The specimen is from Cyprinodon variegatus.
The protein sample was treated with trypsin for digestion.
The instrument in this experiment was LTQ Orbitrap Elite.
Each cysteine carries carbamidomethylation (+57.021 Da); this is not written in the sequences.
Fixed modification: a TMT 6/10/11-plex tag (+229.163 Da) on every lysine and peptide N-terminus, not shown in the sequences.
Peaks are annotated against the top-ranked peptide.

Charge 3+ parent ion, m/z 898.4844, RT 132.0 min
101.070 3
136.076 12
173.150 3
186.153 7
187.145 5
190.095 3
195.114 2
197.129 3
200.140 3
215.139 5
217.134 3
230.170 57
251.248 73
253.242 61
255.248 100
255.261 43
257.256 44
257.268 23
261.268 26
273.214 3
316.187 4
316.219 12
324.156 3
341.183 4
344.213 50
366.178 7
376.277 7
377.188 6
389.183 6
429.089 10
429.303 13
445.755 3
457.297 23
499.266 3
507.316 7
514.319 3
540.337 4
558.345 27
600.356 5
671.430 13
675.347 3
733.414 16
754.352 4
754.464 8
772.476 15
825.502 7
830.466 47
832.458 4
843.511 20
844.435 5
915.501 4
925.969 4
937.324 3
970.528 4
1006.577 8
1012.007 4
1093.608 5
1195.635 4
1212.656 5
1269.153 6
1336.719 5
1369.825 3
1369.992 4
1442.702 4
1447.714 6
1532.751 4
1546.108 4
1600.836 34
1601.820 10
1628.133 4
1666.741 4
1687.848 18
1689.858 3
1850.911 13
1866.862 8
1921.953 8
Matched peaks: 376.277 = y1; 507.316 = y2; 733.414 = y4; 830.466 = y5; 1212.656 = y8; 1600.836 = y12; 1687.848 = y13; 844.435 = y13²⁺; 1850.911 = y14; 925.969 = y14²⁺; 1921.953 = y15; 1012.007 = y16²⁺; 344.213 = b1; 457.297 = b2; 558.345 = b3; 671.430 = b4; 772.476 = b5; 843.511 = b6; 1006.577 = b7; 1093.608 = b8; 1195.635 = y8-NH3; 540.337 = b3-H2O; 754.464 = b5-H2O; 825.502 = b6-H2O; 1689.858 = b14-H2O; 316.219 = a1; 429.303 = a2; 316.187 = int(TLT); 324.156 = int(PPE); 389.183 = int(SPFG); 136.076 = Imm-Y; 230.170 = tag ion
Interpretation: NITLTAYSPFGSPERPPEMK 99%
Mods: only the fixed ones; Molecular formula: C116[13C]8H195N27[15N]2O35S; Share of listed intensity explained: 46%; Precursor neutral mass: 2692.431 Da; Order taken from the database: P9-S12, P13-R15, P17-E18